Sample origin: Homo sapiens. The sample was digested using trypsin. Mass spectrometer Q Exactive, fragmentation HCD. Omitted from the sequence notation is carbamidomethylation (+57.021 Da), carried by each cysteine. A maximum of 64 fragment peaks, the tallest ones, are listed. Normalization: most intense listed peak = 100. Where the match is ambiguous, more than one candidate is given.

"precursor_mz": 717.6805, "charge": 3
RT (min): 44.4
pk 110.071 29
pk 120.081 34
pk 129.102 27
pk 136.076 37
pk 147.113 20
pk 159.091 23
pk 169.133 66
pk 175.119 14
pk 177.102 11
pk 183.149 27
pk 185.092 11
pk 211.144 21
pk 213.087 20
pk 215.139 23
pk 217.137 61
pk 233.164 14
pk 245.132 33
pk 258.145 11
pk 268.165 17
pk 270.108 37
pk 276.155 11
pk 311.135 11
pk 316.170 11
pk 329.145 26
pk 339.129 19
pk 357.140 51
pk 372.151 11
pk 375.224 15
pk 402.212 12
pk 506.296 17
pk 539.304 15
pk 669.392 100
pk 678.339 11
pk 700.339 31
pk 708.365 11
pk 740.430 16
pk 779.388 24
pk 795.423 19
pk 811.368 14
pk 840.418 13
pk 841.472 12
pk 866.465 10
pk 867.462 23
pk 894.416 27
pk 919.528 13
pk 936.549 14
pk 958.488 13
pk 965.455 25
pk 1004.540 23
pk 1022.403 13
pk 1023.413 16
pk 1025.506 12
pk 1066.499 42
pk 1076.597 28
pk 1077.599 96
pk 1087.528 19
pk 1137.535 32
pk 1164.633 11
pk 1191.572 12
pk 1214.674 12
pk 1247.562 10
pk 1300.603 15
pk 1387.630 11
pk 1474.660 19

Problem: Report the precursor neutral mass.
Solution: 2150.020 Da, found by subtracting 1.00728 from the m/z and multiplying the difference by 3.

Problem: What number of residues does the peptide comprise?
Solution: The peptide has 21 residues.

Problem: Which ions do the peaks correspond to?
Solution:
imm(F)	120.081
y1-H2O+	129.102
imm(Y)	136.076
y1+	147.113
a2+	217.137
b2+	245.132
b3+	316.170
y5+	506.296
y7+	678.339
y8+	779.388
y16++	811.368
y9+	894.416
y10+	965.455
y11+	1066.499
y12+	1137.535
y13+	1300.603
y14+	1387.630
y15+	1474.660

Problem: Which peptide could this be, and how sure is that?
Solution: {"LMATLFSSYATADTGDSGKSK": 0.99}

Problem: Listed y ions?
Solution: y1, y5, y7, y8, y9, y10, y11, y12, y13, y14, y15 and y16.